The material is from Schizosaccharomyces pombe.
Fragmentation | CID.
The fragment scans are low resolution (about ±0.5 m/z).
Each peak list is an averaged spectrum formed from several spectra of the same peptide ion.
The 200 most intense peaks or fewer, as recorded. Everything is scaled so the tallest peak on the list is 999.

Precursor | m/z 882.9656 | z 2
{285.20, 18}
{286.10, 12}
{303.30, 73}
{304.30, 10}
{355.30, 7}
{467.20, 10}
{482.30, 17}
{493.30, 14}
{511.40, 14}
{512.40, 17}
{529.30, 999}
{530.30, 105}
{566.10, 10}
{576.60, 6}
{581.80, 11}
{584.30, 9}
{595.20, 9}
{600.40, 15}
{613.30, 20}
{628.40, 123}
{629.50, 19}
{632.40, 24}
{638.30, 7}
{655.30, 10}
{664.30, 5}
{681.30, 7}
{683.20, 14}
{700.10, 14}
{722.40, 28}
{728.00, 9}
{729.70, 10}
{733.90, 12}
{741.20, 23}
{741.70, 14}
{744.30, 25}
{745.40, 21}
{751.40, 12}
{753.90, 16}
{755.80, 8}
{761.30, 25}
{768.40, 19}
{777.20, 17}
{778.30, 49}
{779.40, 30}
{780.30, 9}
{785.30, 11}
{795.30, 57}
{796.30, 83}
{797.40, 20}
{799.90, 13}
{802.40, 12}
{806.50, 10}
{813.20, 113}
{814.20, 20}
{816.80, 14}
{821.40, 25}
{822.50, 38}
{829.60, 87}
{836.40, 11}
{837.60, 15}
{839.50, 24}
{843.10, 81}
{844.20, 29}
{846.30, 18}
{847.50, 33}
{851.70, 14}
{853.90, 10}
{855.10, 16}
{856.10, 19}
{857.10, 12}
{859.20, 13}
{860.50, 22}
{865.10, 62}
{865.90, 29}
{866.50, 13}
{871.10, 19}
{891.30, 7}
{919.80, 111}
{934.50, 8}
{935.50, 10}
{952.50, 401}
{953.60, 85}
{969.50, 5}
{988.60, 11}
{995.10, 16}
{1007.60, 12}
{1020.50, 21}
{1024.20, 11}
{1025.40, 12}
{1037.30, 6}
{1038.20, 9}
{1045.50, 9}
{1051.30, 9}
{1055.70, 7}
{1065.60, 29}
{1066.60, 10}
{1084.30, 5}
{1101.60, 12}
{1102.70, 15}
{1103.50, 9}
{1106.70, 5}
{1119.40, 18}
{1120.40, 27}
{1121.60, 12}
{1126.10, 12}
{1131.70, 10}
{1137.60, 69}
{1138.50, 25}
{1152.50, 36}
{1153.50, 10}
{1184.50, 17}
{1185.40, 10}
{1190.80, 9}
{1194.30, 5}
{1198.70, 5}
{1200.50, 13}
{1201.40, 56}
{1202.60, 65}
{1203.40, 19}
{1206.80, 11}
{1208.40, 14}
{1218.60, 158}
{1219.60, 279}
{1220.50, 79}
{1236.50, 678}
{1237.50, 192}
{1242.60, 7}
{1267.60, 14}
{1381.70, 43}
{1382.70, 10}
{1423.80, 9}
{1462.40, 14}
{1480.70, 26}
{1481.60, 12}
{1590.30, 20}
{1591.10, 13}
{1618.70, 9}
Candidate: NGIVNDSLPNLVPEQR
Confidence in the match: almost certain
Monoisotopic mass: 1763.9166 Da; Explained intensity: 66%; Bonds covered: 8 of 15; From protein: Putative 2-hydroxyacid dehydrogenase UNK4.10 (SPAC2E11.10, O14075); Location: 315-330; Species: Schizosaccharomyces pombe; Residues whose order the peaks leave open: N1-I3, N5-D6, P9-L11, P13-E14, Q15-R16
Annotation: y2 = 303.30, y4 = 529.30, y4+i = 530.30, y5 = 628.40, y5+i = 629.50, b8-H2O = 795.30, b8-NH3 = 796.30, b8-NH3+i = 797.40, b8 = 813.20, b8+i = 814.20, y8 = 952.50, y8+i = 953.60, y9 = 1065.60, y9+i = 1066.60, b11 = 1137.60, b11+i = 1138.50, y10 = 1152.50, y10+i = 1153.50, b12-H2O = 1218.60, b12-NH3 = 1219.60, b12-NH3+i = 1220.50, b12 = 1236.50, b12+i = 1237.50, y12 = 1381.70, y12+i = 1382.70, y13 = 1480.70, y13+i = 1481.60